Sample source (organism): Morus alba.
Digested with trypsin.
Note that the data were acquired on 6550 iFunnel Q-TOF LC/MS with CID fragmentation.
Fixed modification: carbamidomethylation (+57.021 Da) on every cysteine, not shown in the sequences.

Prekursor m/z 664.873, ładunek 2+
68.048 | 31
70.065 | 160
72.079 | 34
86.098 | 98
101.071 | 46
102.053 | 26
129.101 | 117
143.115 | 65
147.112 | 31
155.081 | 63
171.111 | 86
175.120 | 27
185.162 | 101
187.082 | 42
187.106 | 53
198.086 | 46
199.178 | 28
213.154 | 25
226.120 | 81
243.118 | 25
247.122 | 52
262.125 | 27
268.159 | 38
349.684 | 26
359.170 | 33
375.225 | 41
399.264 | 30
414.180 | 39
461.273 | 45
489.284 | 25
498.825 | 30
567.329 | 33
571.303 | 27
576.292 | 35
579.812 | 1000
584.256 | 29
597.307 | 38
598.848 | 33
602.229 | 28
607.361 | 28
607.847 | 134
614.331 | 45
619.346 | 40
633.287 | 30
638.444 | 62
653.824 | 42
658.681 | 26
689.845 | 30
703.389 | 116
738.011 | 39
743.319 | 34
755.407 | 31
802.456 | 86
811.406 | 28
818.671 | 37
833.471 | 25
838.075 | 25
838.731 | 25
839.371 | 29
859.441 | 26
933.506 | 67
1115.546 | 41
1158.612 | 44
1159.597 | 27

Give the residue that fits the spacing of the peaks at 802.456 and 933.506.
The interval measures 131.050 and matches methionine (M), residue mass 131.040.

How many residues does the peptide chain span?
It contains 12 residues.

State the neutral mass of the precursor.
1327.731 Da, obtained as 2 × (m/z − 1.00728).

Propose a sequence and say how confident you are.
GLPQMVIESINK
Confidence in the match: 90%
Other candidates: none close

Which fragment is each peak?
y1 147.112
y4 461.273
y6 703.389
y7 802.456
y8 933.506
y10 1158.612
y10++ 579.812
b2 171.111
y1-H2O 129.101
y10-NH3++ 571.303
a2 143.115
internal QMV 359.170
imm(P) 70.065
imm(V) 72.079
imm(L/I) 86.098
imm(Q) 101.071
imm(E) 102.053